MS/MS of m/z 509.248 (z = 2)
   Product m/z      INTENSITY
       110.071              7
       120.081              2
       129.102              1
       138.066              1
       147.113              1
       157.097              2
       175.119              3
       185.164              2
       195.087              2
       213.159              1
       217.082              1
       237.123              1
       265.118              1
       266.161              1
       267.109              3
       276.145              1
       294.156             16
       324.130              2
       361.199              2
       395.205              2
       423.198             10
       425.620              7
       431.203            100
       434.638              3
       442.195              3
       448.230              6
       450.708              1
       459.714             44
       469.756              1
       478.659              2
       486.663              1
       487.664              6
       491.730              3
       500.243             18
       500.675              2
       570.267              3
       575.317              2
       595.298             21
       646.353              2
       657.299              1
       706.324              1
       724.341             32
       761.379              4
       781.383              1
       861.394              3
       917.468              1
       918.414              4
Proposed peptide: VGHEFSWR
Posterior probability: 0.99
Modifications: none; Elemental formula: C47H64N14O12; Theoretical neutral mass: 1016.4828 Da; Share of listed intensity explained: 86%; Bond coverage: 7 of 7
Peak labels:
110.071	immonium H
120.081	immonium F
129.102	a2
157.097	b2
175.119	y1
195.087	internal GH
266.161	a3
267.109	internal HE
276.145	b3-H2O
294.156	b3
324.130	internal GHE
361.199	y2
395.205	a4
423.198	b4
431.203	y6(2+)
448.230	y3
450.708	y7-H2O(2+)
459.714	y7(2+)
500.243	p-H2O(2+)
570.267	b5
595.298	y4
657.299	b6
706.324	y5-H2O
724.341	y5
861.394	y6
918.414	y7

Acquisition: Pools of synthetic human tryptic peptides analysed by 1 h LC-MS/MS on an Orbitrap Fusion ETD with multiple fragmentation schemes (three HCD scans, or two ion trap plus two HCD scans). The sample: run type: standard. Fragmentation technique: HCD. Origin: chemical peptide synthesis.